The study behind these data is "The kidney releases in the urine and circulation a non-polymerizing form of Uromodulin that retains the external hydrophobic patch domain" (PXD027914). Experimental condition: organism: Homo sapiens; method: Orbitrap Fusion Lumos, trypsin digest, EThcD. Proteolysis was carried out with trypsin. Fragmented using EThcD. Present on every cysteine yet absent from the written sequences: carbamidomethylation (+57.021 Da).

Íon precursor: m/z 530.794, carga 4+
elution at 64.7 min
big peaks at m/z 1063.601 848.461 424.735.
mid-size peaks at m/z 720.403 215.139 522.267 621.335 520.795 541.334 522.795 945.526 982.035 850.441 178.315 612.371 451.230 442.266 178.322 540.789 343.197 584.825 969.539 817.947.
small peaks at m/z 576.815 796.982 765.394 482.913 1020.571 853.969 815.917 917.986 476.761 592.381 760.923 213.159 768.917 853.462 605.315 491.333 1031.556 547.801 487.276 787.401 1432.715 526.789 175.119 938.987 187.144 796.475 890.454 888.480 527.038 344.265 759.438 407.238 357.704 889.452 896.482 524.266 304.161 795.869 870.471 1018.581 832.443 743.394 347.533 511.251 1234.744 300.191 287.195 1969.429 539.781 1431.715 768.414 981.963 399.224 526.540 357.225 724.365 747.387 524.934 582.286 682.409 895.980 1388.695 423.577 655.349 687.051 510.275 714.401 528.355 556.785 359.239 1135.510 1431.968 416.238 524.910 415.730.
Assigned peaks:
175.119  y1
520.795  y9^2
347.533  y9^3
584.825  y10^2
287.195  z2
416.238  z3
487.276  z4
714.401  z6
357.704  z6^2
407.238  z7^2
576.815  z10^2
765.394  z13^2
815.917  z14^2
889.452  z15^2
938.987  z16^2
476.761  b8^2
540.789  b9^2
344.265  c3
491.333  c4
592.381  c5
870.471  c7
969.539  c8
768.414  c13^2
817.947  c14^2
917.986  c16^2
982.035  c17^2
526.540  p-NH3^4
526.789  p-NH3^4 13C
527.038  p-NH3^4 13C2
Best candidate: VKVFTDYVQPNVQVAEKR
Confidence in the match: 0.99
Theoretical neutral mass: 2119.1426 Da | Neutral mass: 2119.147 Da